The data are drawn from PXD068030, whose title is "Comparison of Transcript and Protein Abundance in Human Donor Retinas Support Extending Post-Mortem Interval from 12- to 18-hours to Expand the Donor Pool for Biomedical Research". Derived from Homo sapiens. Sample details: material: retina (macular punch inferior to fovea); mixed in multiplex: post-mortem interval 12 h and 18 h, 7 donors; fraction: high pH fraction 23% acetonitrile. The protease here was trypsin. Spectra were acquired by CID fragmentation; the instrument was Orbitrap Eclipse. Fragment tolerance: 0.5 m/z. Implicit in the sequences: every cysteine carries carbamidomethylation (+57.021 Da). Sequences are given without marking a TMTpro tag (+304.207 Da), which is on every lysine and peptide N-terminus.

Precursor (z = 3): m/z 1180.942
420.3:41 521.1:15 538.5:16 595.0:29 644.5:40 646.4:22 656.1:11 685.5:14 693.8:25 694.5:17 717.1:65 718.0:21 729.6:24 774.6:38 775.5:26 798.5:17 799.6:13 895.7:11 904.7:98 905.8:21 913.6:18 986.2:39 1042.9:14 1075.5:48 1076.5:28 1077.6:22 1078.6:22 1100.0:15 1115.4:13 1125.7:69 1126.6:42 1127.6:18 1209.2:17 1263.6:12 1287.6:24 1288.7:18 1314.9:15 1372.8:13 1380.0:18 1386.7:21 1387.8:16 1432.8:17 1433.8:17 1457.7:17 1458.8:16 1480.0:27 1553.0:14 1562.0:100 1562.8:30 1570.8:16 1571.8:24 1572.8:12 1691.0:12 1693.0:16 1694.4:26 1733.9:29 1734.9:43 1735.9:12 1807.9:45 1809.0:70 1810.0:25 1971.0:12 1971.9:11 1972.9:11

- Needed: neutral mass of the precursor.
  Evaluating 3 × (m/z − 1.00728) gives 3539.804 Da.

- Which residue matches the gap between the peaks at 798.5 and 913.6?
  The gap is 115.1, which matches aspartate (D), residue mass 115.0.

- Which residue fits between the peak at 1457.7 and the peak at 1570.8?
  The residue matching the gap of 113.1 is leucine or isoleucine (L/I), residue mass 113.1.

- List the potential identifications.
  1) DPEEQGDIVVALYPYDGIHPDDLSFK (99%)

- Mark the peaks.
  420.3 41 b1
521.1 15 ?
538.5 16 b7 2+
595.0 29 b8 2+
644.5 40 b9 2+
646.4 22 b3
656.1 11 ?
685.5 14 y3
693.8 25 ?
694.5 17 ?
717.1 65 y10 2+
718.0 21 ?
729.6 24 b11 2+
774.6 38 y11 2+
775.5 26 ?
798.5 17 y4
799.6 13 ?
895.7 11 ?
904.7 98 y13 2+
905.8 21 ?
913.6 18 y5
986.2 39 y14 2+
1042.9 14 y15 2+
1075.5 48 b7
1076.5 28 b7 isotope
1077.6 22 ?
1078.6 22 ?
1100.0 15 ?
1115.4 13 ?
1125.7 69 y7
1126.6 42 y7 isotope
1127.6 18 ?
1209.2 17 ?
1263.6 12 ?
1287.6 24 b9
1288.7 18 b9 isotope
1314.9 15 b21 2+
1372.8 13 ?
1380.0 18 ?
1386.7 21 b10
1387.8 16 b10 isotope
1432.8 17 y10
1433.8 17 y10 isotope
1457.7 17 b11
1458.8 16 b11 isotope
1480.0 27 ?
1553.0 14 ?
1562.0 100 ?
1562.8 30 ?
1570.8 16 b12
1571.8 24 ?
1572.8 12 ?
1691.0 12 ?
1693.0 16 ?
1694.4 26 ?
1733.9 29 b13
1734.9 43 ?
1735.9 12 ?
1807.9 45 y13
1809.0 70 ?
1810.0 25 ?
1971.0 12 y14
1971.9 11 y14 isotope
1972.9 11 ?

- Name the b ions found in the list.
  b1, b3, b7, b8, b9, b10, b11, b12, b13 and b21.

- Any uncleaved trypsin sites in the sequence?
  None were missed.

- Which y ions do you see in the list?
  y3, y4, y5, y7, y10, y11, y13, y14 and y15.

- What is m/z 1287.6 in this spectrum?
  m/z 1287.6 is due to b9, that is, the first 9 residues (DPEEQGDIV), charge 1+.